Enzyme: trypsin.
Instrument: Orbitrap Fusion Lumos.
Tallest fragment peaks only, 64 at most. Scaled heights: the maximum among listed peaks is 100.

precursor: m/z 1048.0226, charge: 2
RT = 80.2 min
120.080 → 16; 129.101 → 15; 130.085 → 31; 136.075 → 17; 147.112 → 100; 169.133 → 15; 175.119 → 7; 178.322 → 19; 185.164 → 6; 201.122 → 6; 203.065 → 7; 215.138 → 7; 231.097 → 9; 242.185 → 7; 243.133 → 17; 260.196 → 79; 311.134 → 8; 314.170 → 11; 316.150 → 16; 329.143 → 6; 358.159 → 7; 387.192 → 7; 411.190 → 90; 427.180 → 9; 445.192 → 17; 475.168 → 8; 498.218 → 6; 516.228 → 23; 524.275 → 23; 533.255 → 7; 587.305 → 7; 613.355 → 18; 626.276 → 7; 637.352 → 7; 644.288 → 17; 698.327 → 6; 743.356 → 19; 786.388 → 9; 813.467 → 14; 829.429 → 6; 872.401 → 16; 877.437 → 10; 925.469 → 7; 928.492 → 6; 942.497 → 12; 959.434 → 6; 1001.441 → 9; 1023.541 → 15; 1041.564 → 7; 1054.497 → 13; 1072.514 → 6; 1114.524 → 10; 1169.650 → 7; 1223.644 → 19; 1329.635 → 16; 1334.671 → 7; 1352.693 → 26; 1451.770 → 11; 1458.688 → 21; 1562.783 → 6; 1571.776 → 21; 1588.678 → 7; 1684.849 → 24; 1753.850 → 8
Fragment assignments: y1+ (147.112), y2+ (260.196), y3+ (411.190), y4+ (524.275), y5+ (637.352), y8+ (1023.541), y10+ (1223.644), y11+ (1352.693), y12+ (1451.770), b2+ (203.065), b3+ (316.150), b4+ (445.192), b5+ (516.228), b6+ (644.288), b7+ (743.356), b8+ (872.401), b9+ (959.434), b10+ (1072.514), b12+ (1329.635), b13+ (1458.688), b14+ (1571.776), b14++ (786.388), b15+ (1684.849), y1-H2O+ (129.101), y1-NH3+ (130.085), y2-H2O+ (242.185), y7-H2O+ (877.437), y11-H2O+ (1334.671), y13-NH3+ (1562.783), b4-H2O+ (427.180), b5-H2O+ (498.218), b6-H2O+ (626.276), b10-H2O+ (1054.497), int. SL (201.122), int. LE-CO (215.138), int. LE (243.133), int. EAQ-H2O (311.134), int. LEA (314.170), int. EAQ (329.143), int. DLE (358.159)
Candidate: SDLEAQVESLKEELLC[Trioxidation]LK (confidence 45%); SDLEAQVESLKEELIC[Trioxidation]LK (confidence 45%)
I/L variants: identical fragment masses.